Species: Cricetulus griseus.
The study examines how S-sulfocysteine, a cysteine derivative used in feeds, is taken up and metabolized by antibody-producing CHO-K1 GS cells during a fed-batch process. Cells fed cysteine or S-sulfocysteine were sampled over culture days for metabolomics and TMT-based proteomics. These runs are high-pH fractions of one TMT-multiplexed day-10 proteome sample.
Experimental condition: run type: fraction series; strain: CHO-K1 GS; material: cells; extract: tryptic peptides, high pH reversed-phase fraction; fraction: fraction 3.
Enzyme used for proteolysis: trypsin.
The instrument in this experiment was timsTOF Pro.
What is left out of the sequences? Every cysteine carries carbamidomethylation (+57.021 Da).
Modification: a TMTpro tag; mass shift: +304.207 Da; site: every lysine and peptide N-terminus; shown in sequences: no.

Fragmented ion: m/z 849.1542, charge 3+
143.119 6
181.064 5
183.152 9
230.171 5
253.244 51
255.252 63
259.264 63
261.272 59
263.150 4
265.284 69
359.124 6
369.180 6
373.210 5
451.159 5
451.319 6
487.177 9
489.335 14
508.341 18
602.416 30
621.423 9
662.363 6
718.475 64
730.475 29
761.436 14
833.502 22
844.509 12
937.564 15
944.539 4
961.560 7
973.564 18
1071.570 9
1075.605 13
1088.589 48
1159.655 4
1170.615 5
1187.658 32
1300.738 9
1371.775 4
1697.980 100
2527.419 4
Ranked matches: {"ALLQNEDVIAVNQDPLGK": 0.99}
Chemical formula: C100[13C]14H191N25[15N]4O35
Monoisotopic mass: 2544.4408 Da
Precursor error: -0.0 ppm
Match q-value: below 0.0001
Observed mass: 2544.441 Da
Order taken from the database: A1-L2
Fragment annotation:
451.319,y1
508.341,y2
621.423,y3
718.475,y4
833.502,y5
961.560,y6
1075.605,y7
489.335,b2
602.416,b3
730.475,b4
844.509,b5
973.564,b6
1088.589,b7
1187.658,b8
1300.738,b9
1371.775,b10
944.539,y6-NH3
1071.570,b7-NH3
1170.615,b8-NH3
1159.655,a8
487.177,int. QNED